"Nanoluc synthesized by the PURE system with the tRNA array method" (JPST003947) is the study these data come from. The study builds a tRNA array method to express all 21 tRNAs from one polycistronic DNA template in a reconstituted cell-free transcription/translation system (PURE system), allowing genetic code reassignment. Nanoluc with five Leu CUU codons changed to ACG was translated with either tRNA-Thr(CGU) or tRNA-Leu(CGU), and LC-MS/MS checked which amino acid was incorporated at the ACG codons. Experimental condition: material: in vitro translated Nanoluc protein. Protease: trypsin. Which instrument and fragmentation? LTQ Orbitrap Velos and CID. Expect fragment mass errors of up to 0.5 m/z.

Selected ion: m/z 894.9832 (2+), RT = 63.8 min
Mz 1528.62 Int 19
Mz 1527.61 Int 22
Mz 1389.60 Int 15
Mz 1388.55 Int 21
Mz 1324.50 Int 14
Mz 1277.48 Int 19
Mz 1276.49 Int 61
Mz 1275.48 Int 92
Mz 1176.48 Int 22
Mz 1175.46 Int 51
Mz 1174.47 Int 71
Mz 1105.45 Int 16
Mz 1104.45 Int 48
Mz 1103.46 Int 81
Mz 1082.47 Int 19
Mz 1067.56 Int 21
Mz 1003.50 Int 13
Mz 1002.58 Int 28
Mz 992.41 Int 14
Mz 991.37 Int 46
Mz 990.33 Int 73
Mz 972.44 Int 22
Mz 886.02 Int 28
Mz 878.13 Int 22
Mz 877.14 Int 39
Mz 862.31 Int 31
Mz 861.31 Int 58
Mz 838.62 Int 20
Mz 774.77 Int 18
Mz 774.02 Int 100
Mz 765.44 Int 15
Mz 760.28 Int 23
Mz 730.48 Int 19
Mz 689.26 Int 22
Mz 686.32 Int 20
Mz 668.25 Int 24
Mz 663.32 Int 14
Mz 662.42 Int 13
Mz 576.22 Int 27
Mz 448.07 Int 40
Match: IESALTALETALKGEDK (99%)
PTMs: none
Theoretical neutral mass: 1787.9517 Da
Mass error: +0.1 ppm
Explained intensity: 81%
Cleavages seen: 14 of 16
Observed mass: 1787.952 Da
Cleavage: one end was not made by the enzyme
Peak annotations: 448.07: y4, 576.22: y5, 668.25: b7-H2O, 686.32: b7, 689.26: y6, 730.48: y14²⁺, 760.28: y7, 774.02: y15²⁺, 838.62: y16²⁺, 861.31: y8, 862.31: y8 13C, 886.02: precursor-H2O²⁺, 972.44: y9-H2O, 990.33: y9, 991.37: y9 13C, 1082.47: b11-H2O, 1103.46: y10, 1104.45: y10 13C, 1174.47: y11, 1175.46: y11 13C, 1275.48: y12, 1276.49: y12 13C, 1324.50: b13-NH3, 1388.55: y13, 1389.60: y13 13C, 1527.61: b15, 1528.62: b15 13C